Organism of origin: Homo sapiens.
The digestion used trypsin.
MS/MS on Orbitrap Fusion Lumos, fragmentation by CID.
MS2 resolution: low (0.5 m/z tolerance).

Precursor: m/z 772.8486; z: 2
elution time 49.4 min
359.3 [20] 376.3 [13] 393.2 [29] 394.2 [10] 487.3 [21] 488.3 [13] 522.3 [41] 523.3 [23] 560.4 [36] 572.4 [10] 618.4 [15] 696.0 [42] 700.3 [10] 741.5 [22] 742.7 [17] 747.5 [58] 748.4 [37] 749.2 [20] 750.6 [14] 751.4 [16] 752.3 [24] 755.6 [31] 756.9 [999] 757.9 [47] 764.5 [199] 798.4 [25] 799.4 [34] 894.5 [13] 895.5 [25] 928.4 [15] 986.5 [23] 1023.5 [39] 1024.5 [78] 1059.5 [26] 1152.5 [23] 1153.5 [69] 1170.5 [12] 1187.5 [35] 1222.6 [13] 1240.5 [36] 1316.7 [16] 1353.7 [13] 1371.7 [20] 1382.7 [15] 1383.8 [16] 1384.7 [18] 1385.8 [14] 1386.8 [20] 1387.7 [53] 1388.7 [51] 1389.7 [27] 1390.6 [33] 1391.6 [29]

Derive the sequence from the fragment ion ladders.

Precursor at m/z 772.8486 and 2+, hence neutral mass 1543.683 Da.

y series, C-terminal end first, starting from the mass of water plus a proton (19.018):
y? 393.2: +374.2 = a gap, not read here
y? 522.3: +129.1 = E
y? 798.4: +276.1 = possibly E + F, or E + M(+15.99), or L/I + Y (order not shown)
Beyond the last y ion, up to the whole peptide (MH+): 746.3 = possibly C(+57.02) + K(+229.16), after taking off the terminal +229.16 (order not shown)

Reading from the N-terminal end, the b series starts at a proton (1.007):
b1 359.3: +358.3 = E with the terminal +229.16
b2 487.3: +128.0 = Q
b3 618.4: +131.1 = M
b4 747.5: +129.1 = E
b5 894.5: +147.0 = F
b6 1023.5: +129.0 = E
b7 1152.5: +129.0 = E
Subtract the last b ion from the whole peptide (MH+, less water): 374.2 = a gap, not read here

Partial sequence: (tmt)-EQMEFEE[374.2].

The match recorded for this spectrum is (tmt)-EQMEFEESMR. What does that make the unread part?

- SMR: calculated 374.174, observed 374.2
The whole peptide comes to 1543.685 Da, against 1543.683 measured.

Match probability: 0.99
Marked peaks: {"393.2": "y3", "522.3": "y4", "798.4": "y6", "359.3": "b1", "487.3": "b2", "618.4": "b3", "747.5": "b4", "894.5": "b5", "1023.5": "b6", "1152.5": "b7", "394.2": "y3 isotope"}